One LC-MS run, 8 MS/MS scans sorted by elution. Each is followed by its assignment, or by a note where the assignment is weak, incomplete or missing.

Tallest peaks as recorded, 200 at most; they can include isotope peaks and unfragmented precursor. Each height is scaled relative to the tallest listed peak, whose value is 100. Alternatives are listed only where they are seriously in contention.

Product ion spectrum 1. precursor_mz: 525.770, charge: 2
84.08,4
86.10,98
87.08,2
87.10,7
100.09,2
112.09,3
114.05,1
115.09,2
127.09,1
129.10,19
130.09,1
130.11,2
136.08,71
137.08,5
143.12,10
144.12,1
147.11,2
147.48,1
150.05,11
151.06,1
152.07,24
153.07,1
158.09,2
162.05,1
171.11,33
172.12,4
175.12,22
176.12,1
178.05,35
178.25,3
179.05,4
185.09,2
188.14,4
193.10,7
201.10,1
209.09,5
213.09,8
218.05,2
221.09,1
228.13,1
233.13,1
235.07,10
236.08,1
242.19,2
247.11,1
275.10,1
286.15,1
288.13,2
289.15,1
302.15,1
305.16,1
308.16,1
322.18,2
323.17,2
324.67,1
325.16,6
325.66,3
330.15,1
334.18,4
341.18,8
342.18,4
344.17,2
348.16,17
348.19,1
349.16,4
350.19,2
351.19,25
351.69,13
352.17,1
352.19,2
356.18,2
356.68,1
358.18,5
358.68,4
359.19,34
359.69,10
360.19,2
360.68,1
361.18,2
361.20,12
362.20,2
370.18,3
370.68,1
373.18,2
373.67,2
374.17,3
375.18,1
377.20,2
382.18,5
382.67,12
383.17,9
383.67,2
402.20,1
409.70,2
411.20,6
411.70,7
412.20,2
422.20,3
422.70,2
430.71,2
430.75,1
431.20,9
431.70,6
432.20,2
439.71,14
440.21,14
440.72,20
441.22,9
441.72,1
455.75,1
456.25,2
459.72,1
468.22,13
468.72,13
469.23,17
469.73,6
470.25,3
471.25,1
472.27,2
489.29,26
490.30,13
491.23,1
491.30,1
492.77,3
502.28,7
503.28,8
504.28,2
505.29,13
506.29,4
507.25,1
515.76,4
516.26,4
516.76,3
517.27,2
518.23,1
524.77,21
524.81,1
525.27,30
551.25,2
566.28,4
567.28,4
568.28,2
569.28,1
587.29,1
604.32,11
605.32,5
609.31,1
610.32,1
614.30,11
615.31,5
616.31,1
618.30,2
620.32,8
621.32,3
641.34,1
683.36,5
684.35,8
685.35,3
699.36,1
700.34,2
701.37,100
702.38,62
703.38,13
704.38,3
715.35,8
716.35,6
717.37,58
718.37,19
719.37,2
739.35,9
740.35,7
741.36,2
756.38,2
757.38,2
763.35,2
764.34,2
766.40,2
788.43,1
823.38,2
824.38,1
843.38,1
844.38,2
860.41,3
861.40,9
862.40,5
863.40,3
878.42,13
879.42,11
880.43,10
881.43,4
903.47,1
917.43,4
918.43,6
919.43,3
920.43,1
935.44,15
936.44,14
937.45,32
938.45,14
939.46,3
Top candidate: IGYP[Oxidation]DKWR
Reliability: likely, 70%
Measured neutral mass: 1049.525 Da
Interpreted peaks: 84.08 Imm-K-NH3 | 86.10 Imm-L/I | 87.10 Imm-L/I 13C | 112.09 Imm-R-NH3 | 136.08 Imm-Y | 137.08 Imm-Y 13C | 143.12 a2 | 144.12 a2 13C | 158.09 y1-NH3 | 171.11 b2 | 172.12 b2 13C | 175.12 y1 | 176.12 y1 13C | 193.10 GY-CO internal | 221.09 GY internal | 334.18 b3 | 344.17 y2-NH3 | 350.19 y5-H2O^2+ | 359.19 y5^2+ | 359.69 y5^2+ 13C | 360.19 y5^2+ 13C2 | 361.20 y2 | 362.20 y2 13C | 440.72 y6^2+ | 441.22 y6^2+ 13C | 441.72 y6^2+ 13C2 | 469.23 y7^2+ | 469.73 y7^2+ 13C | 472.27 y3-NH3 | 489.29 y3 | 490.30 y3 13C | 491.30 y3 13C2 | 587.29 y4-NH3 | 604.32 y4 | 605.32 y4 13C | 699.36 y5-H2O | 700.34 y5-NH3 | 717.37 y5 | 718.37 y5 13C | 719.37 y5 13C2 | 937.45 y7 | 938.45 y7 13C | 939.46 y7 13C2

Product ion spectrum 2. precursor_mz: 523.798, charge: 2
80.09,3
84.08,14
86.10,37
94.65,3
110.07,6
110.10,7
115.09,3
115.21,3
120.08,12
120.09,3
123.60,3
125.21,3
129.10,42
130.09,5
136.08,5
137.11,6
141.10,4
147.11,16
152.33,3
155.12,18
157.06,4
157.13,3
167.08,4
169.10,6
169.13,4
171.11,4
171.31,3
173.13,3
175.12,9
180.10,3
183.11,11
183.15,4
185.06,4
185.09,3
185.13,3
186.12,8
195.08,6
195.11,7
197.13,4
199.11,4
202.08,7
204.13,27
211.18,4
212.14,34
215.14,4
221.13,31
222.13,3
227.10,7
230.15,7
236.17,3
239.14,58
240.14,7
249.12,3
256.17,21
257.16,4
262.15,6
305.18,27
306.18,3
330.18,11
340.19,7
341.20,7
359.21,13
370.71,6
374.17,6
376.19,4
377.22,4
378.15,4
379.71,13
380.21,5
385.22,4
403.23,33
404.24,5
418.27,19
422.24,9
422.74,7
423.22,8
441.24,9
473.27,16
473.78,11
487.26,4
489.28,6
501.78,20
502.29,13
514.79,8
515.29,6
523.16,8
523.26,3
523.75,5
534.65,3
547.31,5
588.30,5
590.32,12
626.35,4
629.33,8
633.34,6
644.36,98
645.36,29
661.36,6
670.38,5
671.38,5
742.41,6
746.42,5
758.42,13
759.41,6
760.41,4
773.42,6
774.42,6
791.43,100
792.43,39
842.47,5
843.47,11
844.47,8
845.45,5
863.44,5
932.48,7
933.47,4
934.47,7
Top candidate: [Delta:H(2)C(2)]-TKFPELTGK
Reliability: likely, 75%
Measured neutral mass: 1045.581 Da
Interpreted peaks: 84.08 Imm-K-NH3 | 86.10 Imm-L/I | 120.08 Imm-F | 129.10 y1-H2O | 130.09 y1-NH3 | 147.11 y1 | 186.12 y2-H2O | 197.13 LT-H2O internal | 199.11 PE-CO internal | 204.13 y2 | 215.14 LT internal | 227.10 PE internal | 239.14 b2-NH3 | 240.14 b2-NH3 13C | 256.17 b2 | 305.18 y3 | 306.18 y3 13C | 340.19 PEL internal | 374.17 FPE internal | 385.22 b3-H2O | 403.23 b3 | 404.24 b3 13C | 418.27 y4 | 441.24 PELT internal | 487.26 FPEL internal | 514.79 parent-H2O^2+ | 515.29 parent-H2O^2+ 13C | 547.31 y5 | 626.35 y6-H2O | 629.33 b5 | 644.36 y6 | 645.36 y6 13C | 742.41 b6 | 773.42 y7-H2O | 791.43 y7 | 792.43 y7 13C

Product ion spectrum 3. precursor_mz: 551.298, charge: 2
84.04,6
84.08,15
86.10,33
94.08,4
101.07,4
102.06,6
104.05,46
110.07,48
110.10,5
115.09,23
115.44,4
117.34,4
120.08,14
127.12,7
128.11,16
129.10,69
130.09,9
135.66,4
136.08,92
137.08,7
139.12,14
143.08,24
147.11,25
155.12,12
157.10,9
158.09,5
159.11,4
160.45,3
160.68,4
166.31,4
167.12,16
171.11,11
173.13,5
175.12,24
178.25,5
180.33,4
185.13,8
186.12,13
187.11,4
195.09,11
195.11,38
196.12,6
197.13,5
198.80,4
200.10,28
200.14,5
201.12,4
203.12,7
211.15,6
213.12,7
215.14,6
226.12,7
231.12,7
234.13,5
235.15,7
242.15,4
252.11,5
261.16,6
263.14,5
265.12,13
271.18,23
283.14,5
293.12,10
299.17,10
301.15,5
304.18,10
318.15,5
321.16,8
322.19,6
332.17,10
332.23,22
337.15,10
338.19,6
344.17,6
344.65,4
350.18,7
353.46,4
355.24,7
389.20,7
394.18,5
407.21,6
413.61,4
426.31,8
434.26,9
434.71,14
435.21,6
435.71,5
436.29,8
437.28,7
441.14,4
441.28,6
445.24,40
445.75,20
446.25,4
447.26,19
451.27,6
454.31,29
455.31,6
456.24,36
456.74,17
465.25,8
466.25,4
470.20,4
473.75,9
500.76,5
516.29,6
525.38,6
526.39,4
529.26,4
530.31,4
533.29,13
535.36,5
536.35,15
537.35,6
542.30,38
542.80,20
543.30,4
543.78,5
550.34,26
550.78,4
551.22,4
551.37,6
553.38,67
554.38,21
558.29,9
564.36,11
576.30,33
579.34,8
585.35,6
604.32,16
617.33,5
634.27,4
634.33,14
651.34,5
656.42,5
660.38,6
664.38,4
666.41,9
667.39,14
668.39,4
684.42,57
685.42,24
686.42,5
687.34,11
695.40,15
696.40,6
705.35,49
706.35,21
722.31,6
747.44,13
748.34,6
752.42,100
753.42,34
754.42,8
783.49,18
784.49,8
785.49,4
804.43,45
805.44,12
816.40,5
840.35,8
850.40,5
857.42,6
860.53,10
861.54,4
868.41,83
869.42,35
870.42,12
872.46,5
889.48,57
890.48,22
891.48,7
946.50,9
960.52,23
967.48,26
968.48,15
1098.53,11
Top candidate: [Acetyl]-LGHGMLIYR
Reliability: likely, 80%
Measured neutral mass: 1100.581 Da
Interpreted peaks: 86.10 Imm-L/I | 104.05 Imm-M | 110.07 Imm-H | 128.11 a1 | 136.08 Imm-Y | 137.08 Imm-Y 13C | 158.09 y1-NH3 | 175.12 y1 | 185.13 a2 | 195.11 b2-H2O | 196.12 b2-H2O 13C | 213.12 b2 | 252.11 GHG internal | 321.16 y2-NH3 | 322.19 a3 | 332.17 b3-H2O | 338.19 y2 | 350.18 b3 | 389.20 b4-H2O | 407.21 b4 | 445.24 y7^2+ | 445.75 y7^2+ 13C | 446.25 y7^2+ 13C2 | 451.27 y3 | 473.75 y8^2+ | 542.30 parent-H2O^2+ | 542.80 parent-H2O^2+ 13C | 543.30 parent-H2O^2+ 13C2 | 564.36 y4 | 651.34 b6 | 695.40 y5 | 696.40 y5 13C | 752.42 y6 | 753.42 y6 13C | 872.46 y7-NH3 | 889.48 y7 | 890.48 y7 13C | 891.48 y7 13C2 | 946.50 y8

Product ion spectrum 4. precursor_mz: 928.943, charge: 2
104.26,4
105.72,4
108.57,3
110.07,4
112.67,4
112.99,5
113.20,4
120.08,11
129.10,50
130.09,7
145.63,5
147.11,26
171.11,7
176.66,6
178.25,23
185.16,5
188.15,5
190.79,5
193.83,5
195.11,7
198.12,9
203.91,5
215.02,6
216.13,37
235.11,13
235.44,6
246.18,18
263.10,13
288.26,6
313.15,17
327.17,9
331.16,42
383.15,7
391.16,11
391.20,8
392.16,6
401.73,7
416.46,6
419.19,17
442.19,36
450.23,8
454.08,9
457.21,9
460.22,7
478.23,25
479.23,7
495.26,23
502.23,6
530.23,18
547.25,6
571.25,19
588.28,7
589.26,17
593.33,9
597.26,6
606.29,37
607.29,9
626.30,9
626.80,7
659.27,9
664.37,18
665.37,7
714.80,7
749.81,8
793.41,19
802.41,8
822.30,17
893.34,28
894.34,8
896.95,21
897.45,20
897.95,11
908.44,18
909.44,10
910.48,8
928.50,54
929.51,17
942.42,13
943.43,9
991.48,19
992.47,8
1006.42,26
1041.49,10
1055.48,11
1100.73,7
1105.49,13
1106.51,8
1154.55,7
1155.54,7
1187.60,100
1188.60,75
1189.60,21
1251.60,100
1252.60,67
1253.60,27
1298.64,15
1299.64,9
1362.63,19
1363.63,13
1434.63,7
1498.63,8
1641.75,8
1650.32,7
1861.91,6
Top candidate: SKDFQPVM[Oxidation]DEAM[Dioxidation]ALVK
Reliability: probable, 90%
Matched intensity: 65% | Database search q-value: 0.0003 | Protein match: Phosphoserine aminotransferase (serC, A0A2D3L5L3) | Measured neutral mass: 1855.871 Da
Interpreted peaks: 120.08 Imm-F | 129.10 y1-H2O | 130.09 y1-NH3 | 147.11 y1 | 198.12 b2-H2O | 216.13 b2 | 235.11 DF-CO internal | 246.18 y2 | 263.10 DF internal | 313.15 b3-H2O | 331.16 b3 | 391.16 DFQ internal | 391.20 KDF internal | 392.16 DFQ internal 13C | 450.23 a4 | 460.22 b4-H2O | 478.23 b4 | 479.23 b4 13C | 588.28 b5-H2O | 589.26 b5-NH3 | 593.33 y5 | 597.26 b10^2+ | 606.29 b5 | 607.29 b5 13C | 626.30 y11^2+ | 626.80 y11^2+ 13C | 659.27 PVM[Oxidation]DEA internal | 664.37 y6 | 665.37 y6 13C | 749.81 b13^2+ | 793.41 y7 | 802.41 b7 | 896.95 parent-CH4SO^2+ | 897.45 parent-CH4SO^2+ 13C | 897.95 parent-CH4SO^2+ 13C2 | 908.44 y8 | 909.44 y8 13C | 991.48 y9-CH4SO | 992.47 y9-CH4SO 13C | 1055.48 y9 | 1154.55 y10 | 1187.60 y11-CH4SO | 1188.60 y11-CH4SO 13C | 1189.60 y11-CH4SO 13C2 | 1251.60 y11 | 1252.60 y11 13C | 1253.60 y11 13C2 | 1362.63 y12-NH3 | 1363.63 y12-NH3 13C | 1434.63 b13-CH4SO | 1498.63 b13 | 1641.75 y14

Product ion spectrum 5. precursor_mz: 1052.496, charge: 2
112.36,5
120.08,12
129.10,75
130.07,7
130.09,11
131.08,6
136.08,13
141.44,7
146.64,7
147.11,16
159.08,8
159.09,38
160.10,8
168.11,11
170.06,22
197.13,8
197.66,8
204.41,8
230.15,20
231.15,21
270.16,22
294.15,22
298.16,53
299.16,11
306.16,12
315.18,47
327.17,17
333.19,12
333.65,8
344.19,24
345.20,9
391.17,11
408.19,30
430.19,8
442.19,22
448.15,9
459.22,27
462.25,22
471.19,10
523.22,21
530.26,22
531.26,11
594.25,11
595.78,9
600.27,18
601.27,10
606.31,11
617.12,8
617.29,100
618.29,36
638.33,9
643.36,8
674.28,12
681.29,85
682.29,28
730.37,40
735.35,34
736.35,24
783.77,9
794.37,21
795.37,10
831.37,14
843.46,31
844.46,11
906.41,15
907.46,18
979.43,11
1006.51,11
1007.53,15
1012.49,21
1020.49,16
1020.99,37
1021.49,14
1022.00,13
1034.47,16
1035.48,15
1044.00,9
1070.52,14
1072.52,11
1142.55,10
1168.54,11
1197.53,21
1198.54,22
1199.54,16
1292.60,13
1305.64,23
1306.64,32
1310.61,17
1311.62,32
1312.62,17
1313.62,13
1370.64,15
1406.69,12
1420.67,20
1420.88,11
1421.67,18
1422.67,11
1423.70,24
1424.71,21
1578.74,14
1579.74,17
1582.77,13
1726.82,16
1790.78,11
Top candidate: KWFGTN[Deamidated]GNGAYLISADNM[Oxidation]K
Reliability: likely, 75%
Lower-ranked matches: KWFGTNGN[Deamidated]GAYLISADNM[Oxidation]K (unlikely, 20%)
Positional isomers that this scan does not fully resolve.
Measured neutral mass: 2102.977 Da
Interpreted peaks (first sequence): 120.08 Imm-F | 129.10 y1-H2O | 130.09 y1-NH3 | 136.08 Imm-Y | 147.11 y1 | 159.09 Imm-W | 160.10 Imm-W 13C | 230.15 y2-CH4SO | 294.15 y2 | 298.16 b2-NH3 | 299.16 b2-NH3 13C | 315.18 b2 | 344.19 y3-CH4SO | 345.20 y3-CH4SO 13C | 391.17 y3-NH3 | 408.19 y3 | 448.15 ADNM[Oxidation] internal | 459.22 y4-CH4SO | 462.25 b3 | 523.22 y4 | 530.26 y5-CH4SO | 531.26 y5-CH4SO 13C | 594.25 y5 | 617.29 y6-CH4SO | 618.29 y6-CH4SO 13C | 681.29 y6 | 682.29 y6 13C | 730.37 y7-CH4SO | 735.35 b6 | 736.35 b6 13C | 794.37 y7 | 795.37 y7 13C | 843.46 y8-CH4SO | 844.46 y8-CH4SO 13C | 906.41 b8 | 907.46 y8 | 979.43 b18^2+ | 1020.49 parent-CH4SO^2+ | 1020.99 parent-CH4SO^2+ 13C | 1021.49 parent-CH4SO^2+ 13C2 | 1022.00 parent-CH4SO^2+ 13C3 | 1034.47 b10 | 1035.48 b10 13C | 1070.52 y9 | 1197.53 b11 | 1198.54 b11 13C | 1199.54 b11 13C2 | 1292.60 b12-H2O | 1305.64 y13-CH4SO | 1306.64 y13-CH4SO 13C | 1310.61 b12 | 1420.67 y14-CH4SO | 1421.67 y14-CH4SO 13C | 1422.67 y14-CH4SO 13C2 | 1423.70 b13 | 1424.71 b13 13C | 1578.74 y16-CH4SO | 1579.74 y16-CH4SO 13C

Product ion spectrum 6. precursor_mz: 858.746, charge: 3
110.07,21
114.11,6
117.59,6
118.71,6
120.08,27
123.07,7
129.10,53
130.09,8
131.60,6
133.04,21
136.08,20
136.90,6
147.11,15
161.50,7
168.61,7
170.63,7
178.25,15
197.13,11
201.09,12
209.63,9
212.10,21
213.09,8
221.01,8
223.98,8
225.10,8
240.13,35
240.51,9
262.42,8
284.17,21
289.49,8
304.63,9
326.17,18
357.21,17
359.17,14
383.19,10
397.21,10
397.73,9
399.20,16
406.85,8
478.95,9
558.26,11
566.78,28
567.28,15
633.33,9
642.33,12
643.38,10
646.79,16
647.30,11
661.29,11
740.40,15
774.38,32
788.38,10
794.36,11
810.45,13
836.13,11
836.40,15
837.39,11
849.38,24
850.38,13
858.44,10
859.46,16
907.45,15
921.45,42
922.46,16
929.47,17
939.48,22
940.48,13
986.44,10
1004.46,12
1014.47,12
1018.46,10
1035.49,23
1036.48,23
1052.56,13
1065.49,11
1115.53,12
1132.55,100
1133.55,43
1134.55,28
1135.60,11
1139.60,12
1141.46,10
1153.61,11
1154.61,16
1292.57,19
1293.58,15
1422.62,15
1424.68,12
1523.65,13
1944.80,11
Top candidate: EKVGPLDAELTEC[Carbamidomethyl]PNFLM[Dioxidation]VDHK
Reliability: probable, 85%
Matched intensity: 62% | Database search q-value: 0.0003 | Protein match: Uncharacterized protein (CUB97_09355, A0A2M8MBF3) | Measured neutral mass: 2573.216 Da
Interpreted peaks: 110.07 Imm-H | 120.08 Imm-F | 129.10 y1-H2O | 130.09 y1-NH3 | 133.04 Imm-C(cam) | 147.11 y1 | 201.09 AE internal | 212.10 PN internal | 240.13 b2-H2O | 284.17 y2 | 326.17 PLD internal | 357.21 b3 | 359.17 PNF internal | 383.19 GPLD internal | 397.21 b4-NH3 | 399.20 y3 | 558.26 y9-NH3^2+ | 566.78 y9^2+ | 567.28 y9^2+ 13C | 646.79 y10^2+ | 647.30 y10^2+ 13C | 661.29 y5 | 774.38 y6 | 810.45 b8 | 921.45 y7 | 922.46 y7 13C | 939.48 b9 | 940.48 b9 13C | 1018.46 y8-NH3 | 1035.49 y8 | 1036.48 y8 13C | 1052.56 b10 | 1115.53 y9-NH3 | 1132.55 y9 | 1133.55 y9 13C | 1134.55 y9 13C2 | 1135.60 b11-H2O | 1153.61 b11 | 1292.57 y10 | 1293.58 y10 13C | 1424.68 b13-H2O

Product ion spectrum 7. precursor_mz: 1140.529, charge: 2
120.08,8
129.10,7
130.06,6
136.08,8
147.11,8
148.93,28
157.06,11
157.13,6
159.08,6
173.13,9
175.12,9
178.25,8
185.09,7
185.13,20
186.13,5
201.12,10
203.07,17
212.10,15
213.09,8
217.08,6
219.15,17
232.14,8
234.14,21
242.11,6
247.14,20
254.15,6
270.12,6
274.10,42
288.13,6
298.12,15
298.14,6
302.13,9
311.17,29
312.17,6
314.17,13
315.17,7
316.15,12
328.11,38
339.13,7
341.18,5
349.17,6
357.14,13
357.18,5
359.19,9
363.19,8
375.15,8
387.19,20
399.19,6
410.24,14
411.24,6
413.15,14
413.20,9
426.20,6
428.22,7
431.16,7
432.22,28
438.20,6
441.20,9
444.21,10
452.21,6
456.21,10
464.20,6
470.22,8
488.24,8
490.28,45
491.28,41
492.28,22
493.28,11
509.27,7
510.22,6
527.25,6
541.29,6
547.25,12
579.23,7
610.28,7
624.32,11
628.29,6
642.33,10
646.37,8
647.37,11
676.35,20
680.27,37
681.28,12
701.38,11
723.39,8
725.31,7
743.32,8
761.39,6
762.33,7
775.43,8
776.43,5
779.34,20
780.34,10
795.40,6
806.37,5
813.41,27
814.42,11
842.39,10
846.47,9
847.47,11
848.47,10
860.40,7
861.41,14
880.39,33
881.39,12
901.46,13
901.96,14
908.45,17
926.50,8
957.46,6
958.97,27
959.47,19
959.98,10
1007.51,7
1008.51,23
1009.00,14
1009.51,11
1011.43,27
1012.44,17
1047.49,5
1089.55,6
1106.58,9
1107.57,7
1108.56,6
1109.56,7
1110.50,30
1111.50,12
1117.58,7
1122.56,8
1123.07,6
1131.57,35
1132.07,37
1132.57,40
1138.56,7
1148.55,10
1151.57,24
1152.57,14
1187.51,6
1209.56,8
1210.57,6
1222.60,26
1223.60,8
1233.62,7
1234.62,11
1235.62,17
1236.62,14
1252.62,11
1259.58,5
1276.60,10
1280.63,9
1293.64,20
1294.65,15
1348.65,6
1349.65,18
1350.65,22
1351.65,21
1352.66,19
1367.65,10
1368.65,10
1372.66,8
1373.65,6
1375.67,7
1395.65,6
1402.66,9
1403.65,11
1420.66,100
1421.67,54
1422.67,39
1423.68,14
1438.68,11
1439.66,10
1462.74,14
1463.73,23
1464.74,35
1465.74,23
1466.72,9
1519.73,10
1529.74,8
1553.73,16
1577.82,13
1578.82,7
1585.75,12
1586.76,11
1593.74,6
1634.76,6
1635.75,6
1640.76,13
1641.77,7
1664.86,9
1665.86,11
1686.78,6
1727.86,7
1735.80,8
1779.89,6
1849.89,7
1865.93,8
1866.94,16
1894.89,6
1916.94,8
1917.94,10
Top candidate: SDALGTTDVPNVVMTVTDDDSK
Reliability: likely, 75%
Measured neutral mass: 2279.043 Da
Interpreted peaks: 129.10 y1-H2O | 147.11 y1 | 203.07 b2 | 234.14 y2 | 274.10 b3 | 298.14 TDV-H2O internal | 311.17 VPN internal | 312.17 VPN internal 13C | 316.15 TDV internal | 349.17 y3 | 357.18 DALG internal | 359.19 a4 | 375.15 GTTD internal | 387.19 b4 | 410.24 VPNV internal | 411.24 VPNV internal 13C | 413.20 TDVP internal | 426.20 b5-H2O | 444.21 b5 | 464.20 y4 | 527.25 b6-H2O | 579.23 y5 | 628.29 b7-H2O | 642.33 PNVVMT internal | 680.27 y6 | 681.28 y6 13C | 743.32 b8-H2O | 779.34 y7 | 780.34 y7 13C | 842.39 b9-H2O | 860.40 b9 | 880.39 y8 | 881.39 y8 13C | 957.46 b10 | 1011.43 y9 | 1012.44 y9 13C | 1110.50 y10 | 1111.50 y10 13C | 1209.56 y11 | 1210.57 y11 13C | 1402.66 y13-H2O | 1403.65 y13-H2O 13C | 1420.66 y13 | 1421.67 y13 13C | 1422.67 y13 13C2 | 1423.68 y13 13C3 | 1519.73 y14 | 1634.76 y15 | 1735.80 y16

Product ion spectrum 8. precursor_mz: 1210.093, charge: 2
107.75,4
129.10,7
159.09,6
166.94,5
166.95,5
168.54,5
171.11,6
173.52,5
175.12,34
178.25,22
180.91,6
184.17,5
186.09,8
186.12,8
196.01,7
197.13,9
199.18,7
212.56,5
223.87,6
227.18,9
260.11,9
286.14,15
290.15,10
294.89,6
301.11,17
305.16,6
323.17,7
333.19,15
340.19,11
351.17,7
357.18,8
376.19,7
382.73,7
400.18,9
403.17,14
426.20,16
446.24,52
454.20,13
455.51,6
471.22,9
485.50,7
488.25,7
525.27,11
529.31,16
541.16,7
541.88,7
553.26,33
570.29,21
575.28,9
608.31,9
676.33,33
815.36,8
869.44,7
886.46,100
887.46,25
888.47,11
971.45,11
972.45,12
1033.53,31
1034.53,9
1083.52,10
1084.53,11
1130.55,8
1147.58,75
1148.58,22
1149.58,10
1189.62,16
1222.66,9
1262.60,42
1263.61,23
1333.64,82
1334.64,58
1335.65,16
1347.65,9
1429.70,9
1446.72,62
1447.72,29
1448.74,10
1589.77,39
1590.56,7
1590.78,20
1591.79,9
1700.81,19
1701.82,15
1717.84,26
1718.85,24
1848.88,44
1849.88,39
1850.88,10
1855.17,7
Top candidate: unknown
Measured neutral mass: 2418.171 Da

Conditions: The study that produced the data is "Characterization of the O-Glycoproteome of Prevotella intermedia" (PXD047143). The sample originates from Prevotella intermedia ATCC 25611 = DSM 20706. The sample: strain: ATCC 25611. enzyme=trypsin. The instrument used was Orbitrap Fusion Lumos.